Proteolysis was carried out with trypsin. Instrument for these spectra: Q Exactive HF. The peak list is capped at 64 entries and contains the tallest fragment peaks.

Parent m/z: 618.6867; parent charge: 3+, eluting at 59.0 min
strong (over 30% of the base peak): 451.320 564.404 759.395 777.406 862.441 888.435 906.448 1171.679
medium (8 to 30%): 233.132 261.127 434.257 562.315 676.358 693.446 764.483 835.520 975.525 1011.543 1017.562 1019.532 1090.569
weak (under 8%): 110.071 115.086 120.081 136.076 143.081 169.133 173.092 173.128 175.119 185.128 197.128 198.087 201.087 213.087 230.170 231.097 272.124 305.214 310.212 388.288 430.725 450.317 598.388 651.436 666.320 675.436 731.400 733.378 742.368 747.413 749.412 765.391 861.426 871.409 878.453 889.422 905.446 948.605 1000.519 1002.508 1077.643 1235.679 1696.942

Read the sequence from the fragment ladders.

Precursor neutral mass is 1853.038 Da (m/z 618.6867, charge state 3+).

For the y series, read from the C-terminus and start from water plus a proton (19.018):
y1 451.320: +432.302 = K(+304.21)
y2 564.404: +113.084 = L/I
y3 693.446: +129.042 = E
y4 764.483: +71.037 = A
y5 835.520: +71.037 = A
y6 948.605: +113.085 = L/I
y7 1077.643: +129.038 = E
MH+ minus the last y ion: 776.40 = unidentified residues

Start at 1.007 (a proton) and follow the b series from the N-terminus:
b1 434.257: +433.250 = E with the terminal +304.21
b2 562.315: +128.058 = Q
b3 676.358: +114.043 = N
b4 777.406: +101.048 = T
b5 906.448: +129.042 = E
b6 1019.532: +113.084 = L/I
b7 1090.569: +71.037 = A

(+304.21)-EQNTELAAELK(+304.21), calculated mass 1853.039 Da, is the peptide that was matched. The masses do not tell L from I, so that choice is not read from the ladders.

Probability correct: 0.99
Annotated peaks: int(AA-CO) at 115.086, int(AA) at 143.081, int(AE-CO) at 173.092, int(LA) at 185.128, int(AE) at 201.087, int(TE-H2O) at 213.087, int(TE) at 231.097, int(AAE) at 272.124, intact tag at 305.214, b1+ at 434.257, y1+ at 451.320, b2+ at 562.315, y2+ at 564.404, y3-H2O+ at 675.436, b3+ at 676.358, y3+ at 693.446, a4+ at 749.412, b4-H2O+ at 759.395, y4+ at 764.483, b4+ at 777.406, y5+ at 835.520, a5+ at 878.453, b5-H2O+ at 888.435, b5-NH3+ at 889.422, b5+ at 906.448, y6+ at 948.605, b6-NH3+ at 1002.508, b6+ at 1019.532, y7+ at 1077.643, b7+ at 1090.569